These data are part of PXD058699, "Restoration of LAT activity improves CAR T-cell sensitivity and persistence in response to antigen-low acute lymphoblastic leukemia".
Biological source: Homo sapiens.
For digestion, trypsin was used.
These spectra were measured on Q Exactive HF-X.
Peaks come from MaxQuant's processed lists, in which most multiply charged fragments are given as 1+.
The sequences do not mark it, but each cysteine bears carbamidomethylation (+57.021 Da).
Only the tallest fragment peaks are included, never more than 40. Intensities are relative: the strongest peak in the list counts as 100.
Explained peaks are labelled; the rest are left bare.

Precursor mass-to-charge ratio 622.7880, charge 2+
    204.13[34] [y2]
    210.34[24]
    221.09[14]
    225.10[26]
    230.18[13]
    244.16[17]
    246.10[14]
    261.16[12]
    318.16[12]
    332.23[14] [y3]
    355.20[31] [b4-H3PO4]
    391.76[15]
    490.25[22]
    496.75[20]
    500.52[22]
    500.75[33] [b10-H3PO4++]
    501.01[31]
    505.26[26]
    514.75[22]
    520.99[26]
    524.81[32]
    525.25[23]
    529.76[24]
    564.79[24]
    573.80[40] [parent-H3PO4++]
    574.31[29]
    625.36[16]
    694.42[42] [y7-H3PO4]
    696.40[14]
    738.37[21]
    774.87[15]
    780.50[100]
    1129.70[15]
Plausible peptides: {"ATVT[Phospho]PS[Phospho]PVKGK": 0.70, "AT[Phospho]VTPS[Phospho]PVKGK": 0.15}
Same sequence; the site is what is uncertain.
Protein's organism: Homo sapiens | Observed mass: 1243.561 Da